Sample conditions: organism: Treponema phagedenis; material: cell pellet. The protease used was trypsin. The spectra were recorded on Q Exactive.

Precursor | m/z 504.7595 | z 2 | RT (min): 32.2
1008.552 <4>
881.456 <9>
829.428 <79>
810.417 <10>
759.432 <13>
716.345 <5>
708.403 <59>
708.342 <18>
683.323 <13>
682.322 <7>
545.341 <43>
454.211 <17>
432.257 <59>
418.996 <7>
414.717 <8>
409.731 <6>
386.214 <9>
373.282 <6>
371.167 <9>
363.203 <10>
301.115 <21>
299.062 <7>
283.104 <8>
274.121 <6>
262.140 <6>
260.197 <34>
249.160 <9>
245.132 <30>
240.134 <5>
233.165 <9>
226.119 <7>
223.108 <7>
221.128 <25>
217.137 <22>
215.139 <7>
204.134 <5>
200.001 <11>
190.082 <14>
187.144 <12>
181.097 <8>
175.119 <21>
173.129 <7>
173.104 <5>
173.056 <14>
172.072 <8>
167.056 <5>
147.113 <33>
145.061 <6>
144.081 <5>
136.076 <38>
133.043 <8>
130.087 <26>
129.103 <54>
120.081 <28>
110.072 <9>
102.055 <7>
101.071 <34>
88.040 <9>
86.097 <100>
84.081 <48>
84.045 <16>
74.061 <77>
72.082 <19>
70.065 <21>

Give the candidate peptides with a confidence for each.
DGQYIGTVR
Assignment confidence: 0.99

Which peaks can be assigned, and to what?
imm V at 72.082, imm T at 74.061, imm Q-17 at 84.045, imm L/I at 86.097, a1 at 88.040, imm Q at 101.071, imm Y at 136.076, a2 at 145.061, b2 at 173.056, y1 at 175.119, b3-18 at 283.104, b3 at 301.115, y7-18^2+ at 409.731, y4 at 432.257, y5 at 545.341, y6 at 708.403

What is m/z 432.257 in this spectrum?
The m/z 432.257 peak is y4, meaning the last 4 residues (GTVR), charge 1+.

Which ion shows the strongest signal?
m/z 86.097 corresponds to imm L/I, i.e. the immonium ion of leucine or isoleucine.

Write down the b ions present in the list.
b2 and b3.

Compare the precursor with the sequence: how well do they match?
With a calculated m/z of 504.7591, the error comes to +0.8 ppm.